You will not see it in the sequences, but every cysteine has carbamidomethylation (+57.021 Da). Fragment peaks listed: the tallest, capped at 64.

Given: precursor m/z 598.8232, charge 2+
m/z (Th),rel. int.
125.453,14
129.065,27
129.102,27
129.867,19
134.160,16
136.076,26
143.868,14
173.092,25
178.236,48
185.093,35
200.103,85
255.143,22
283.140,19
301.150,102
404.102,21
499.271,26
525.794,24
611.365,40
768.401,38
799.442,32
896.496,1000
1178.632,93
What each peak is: 611.365 is y5; 799.442 is y7 +ST; 896.496 is y8 +P; 499.271 is y9^2 +T; 129.065 is b2 +GA; 200.103 is b3 +A; 301.150 is b4 +T; 129.102 is y1-18; 525.794 is y10-18^2; 283.140 is b4-18; 173.092 is internal AT; 185.093 is internal PS
Candidate peptides:
* GAATPSTPRPNK (0.90)
Modifications: none | Formula: C50H85N17O17 | Theoretical neutral mass: 1195.6309 Da | Error: +0.8 ppm | Matched intensity: 82% | Bond coverage: 5 of 11 | Precursor neutral mass: 1195.632 Da | Order not fixed by the main ion series: G1-A2, S6-T7, P8-K12

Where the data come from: Species listed for the study: Spodoptera frugiperda and Trichoplusia ni. Recorded for this sample: strain: High Five; material: cells; extract: tryptic peptides, high pH reversed-phase prefractionated; method: MaxQuant Andromeda peak list, HCD FTMS. Proteolytic enzyme: trypsin. Multiply charged fragments may be listed at their singly charged m/z, since the data were charge-deconvoluted.